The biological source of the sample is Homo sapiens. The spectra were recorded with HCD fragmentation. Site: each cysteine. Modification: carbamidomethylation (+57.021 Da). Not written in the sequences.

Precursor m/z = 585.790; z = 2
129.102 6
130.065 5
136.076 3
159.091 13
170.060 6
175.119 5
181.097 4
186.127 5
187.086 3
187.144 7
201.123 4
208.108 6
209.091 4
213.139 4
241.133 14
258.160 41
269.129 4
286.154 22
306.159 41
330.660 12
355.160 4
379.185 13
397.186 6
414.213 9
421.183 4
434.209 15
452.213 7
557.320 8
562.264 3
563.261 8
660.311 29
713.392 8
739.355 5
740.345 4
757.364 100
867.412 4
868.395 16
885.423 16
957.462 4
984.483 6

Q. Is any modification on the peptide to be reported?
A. No.

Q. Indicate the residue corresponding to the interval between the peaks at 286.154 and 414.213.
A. Taking the difference yields 128.059, in agreement with glutamine (Q), residue mass 128.059.

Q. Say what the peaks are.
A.
| m/z | ion |
|---|---|
| 175.119 | y1 |
| 306.159 | y2 |
| 421.183 | y3 |
| 563.261 | y5 |
| 660.311 | y6 |
| 330.660 | y6++ |
| 757.364 | y7 |
| 379.185 | y7++ |
| 885.423 | y8 |
| 984.483 | y9 |
| 286.154 | b2 |
| 414.213 | b3 |
| 739.355 | y7-H2O |
| 740.345 | y7-NH3 |
| 867.412 | y8-H2O |
| 868.395 | y8-NH3 |
| 434.209 | y8-H2O++ |
| 397.186 | b3-NH3 |
| 258.160 | a2 |
| 355.160 | int(PAAD) |
| 452.213 | int(PPAAD) |
| 159.091 | immonium W |

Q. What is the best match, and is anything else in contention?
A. {"WVQPPAADMR": "confident, 99%"}